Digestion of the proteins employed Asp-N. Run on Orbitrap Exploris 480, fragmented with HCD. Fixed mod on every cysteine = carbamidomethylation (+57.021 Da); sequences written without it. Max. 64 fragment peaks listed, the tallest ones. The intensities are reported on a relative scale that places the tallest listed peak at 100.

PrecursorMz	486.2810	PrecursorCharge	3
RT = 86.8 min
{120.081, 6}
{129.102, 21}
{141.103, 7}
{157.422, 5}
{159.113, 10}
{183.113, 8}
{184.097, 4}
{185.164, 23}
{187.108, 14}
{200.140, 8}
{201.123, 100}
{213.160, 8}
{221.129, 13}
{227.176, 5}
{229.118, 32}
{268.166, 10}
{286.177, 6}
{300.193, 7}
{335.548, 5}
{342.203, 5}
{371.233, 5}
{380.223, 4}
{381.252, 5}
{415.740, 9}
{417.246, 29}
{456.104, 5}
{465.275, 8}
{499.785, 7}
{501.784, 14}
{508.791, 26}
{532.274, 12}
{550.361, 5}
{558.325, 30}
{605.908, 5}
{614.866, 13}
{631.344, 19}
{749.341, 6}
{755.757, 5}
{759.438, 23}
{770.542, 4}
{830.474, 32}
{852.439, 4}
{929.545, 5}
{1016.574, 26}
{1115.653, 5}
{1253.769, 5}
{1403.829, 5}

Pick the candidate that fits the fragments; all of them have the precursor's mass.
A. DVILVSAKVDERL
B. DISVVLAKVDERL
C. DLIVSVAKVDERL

Answer: C
Matched b and y fragment ions: 9 for A, 9 for B and 16 for C.

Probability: 99%
Assignments:
417.246	y3
532.274	y4
631.344	y5
759.438	y6
380.223	y6++
830.474	y7
415.740	y7++
929.545	y8
465.275	y8++
1016.574	y9
508.791	y9++
1115.653	y10
558.325	y10++
614.866	y11++
229.118	b2
342.203	b3
499.785	y9-H2O++
201.123	a2
159.113	internal VS-CO
185.164	internal IV-CO
187.108	internal VS
200.140	internal AK
213.160	internal IV
227.176	internal LI
268.166	internal VSV-H2O
286.177	internal VSV
300.193	internal IVS